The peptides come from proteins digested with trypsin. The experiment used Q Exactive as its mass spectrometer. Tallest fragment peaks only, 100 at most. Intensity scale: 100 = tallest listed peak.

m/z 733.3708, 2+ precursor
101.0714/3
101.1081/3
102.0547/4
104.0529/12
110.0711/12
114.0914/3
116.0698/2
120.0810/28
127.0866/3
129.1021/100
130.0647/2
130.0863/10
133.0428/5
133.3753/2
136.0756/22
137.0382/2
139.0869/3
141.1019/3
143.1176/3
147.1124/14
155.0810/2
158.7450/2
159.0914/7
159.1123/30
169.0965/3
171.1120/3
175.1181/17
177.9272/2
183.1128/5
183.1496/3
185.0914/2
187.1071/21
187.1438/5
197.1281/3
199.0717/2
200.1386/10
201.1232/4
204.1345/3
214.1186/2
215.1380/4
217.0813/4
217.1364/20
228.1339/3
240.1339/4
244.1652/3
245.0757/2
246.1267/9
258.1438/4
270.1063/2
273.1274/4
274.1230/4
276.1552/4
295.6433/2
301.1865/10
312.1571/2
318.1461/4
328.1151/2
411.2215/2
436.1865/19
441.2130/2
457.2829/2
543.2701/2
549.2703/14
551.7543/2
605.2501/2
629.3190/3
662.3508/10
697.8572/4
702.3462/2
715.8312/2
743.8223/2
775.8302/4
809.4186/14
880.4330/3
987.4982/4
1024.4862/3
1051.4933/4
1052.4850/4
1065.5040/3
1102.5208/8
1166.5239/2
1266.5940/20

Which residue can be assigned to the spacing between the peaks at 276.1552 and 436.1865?
The residue matching the gap of 160.0313 is cysteine (C) with carbamidomethylation, residue mass 160.0306.

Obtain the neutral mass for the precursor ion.
1464.727 Da. Working: subtract the proton mass 1.00728 from the m/z, then multiply by 2.

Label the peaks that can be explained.
ion	m/z
y1 +K	147.1124
y2 +E	276.1552
y3 +C[Carbamidomethyl]	436.1865
y4 +L	549.2703
y5 +L	662.3508
y6 +F	809.4186
y11	1266.5940
y12++ +K	697.8572
b2 +AK	200.1386
y1-H2O	129.1021
y1-NH3	130.0863
y2-H2O	258.1438
b2-NH3	183.1128
b3-NH3	240.1339
K immonium	101.1081
E immonium	102.0547
F immonium	120.0810
C(cam) immonium	133.0428

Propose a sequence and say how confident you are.
AKGGDEVFLLC[Carbamidomethyl]EK - 99%

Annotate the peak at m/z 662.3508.
The ion at m/z 662.3508 is y5, corresponding to the last 5 residues (LLCEK), charge 1+.

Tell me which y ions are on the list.
y1, y2, y3, y4, y5, y6, y11 and y12.